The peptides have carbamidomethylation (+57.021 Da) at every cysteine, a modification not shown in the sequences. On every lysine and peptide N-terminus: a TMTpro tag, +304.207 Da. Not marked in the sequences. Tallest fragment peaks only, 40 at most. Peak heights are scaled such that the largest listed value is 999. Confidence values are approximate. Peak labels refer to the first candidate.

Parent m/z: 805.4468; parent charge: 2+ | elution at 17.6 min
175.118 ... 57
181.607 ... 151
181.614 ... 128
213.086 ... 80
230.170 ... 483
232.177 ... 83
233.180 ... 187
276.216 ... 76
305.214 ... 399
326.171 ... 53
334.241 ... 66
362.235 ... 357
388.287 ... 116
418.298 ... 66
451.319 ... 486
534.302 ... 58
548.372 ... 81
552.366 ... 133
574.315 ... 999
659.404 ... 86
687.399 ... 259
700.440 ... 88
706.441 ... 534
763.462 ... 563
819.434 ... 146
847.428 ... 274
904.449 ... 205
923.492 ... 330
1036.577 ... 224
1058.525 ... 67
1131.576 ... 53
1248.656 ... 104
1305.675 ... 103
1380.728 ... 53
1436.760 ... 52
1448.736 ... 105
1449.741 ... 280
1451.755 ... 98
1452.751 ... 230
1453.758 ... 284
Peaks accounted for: 213.086 int PD; 305.214 whole tag; 326.171 int PDI; 334.241 a1; 362.235 b1; 451.319 y1; 552.366 y2; 574.315 b3; 659.404 a4; 687.399 b4; 706.441 y4; 763.462 y5; 819.434 a5; 847.428 b5; 904.449 b6; 923.492 y6; 1036.577 y7; 1058.525 b8; 1248.656 y9
Candidates, best first:
1) GPDICGPGTK, 0.99
Theoretical neutral mass: 1608.8791 Da | Precursor mass error: -0.0 ppm | Organism: Homo sapiens | Termini: one end was not made by the enzyme | Order not fixed by the main ion series: P2-D3, P7-G8

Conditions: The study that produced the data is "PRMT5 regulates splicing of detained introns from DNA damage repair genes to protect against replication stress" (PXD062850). Material from Homo sapiens was analysed. Sample conditions: material: Merkel cell carcinoma cells. Cleavage enzyme: trypsin. Recorded with HCD fragmentation (instrument: Orbitrap Eclipse).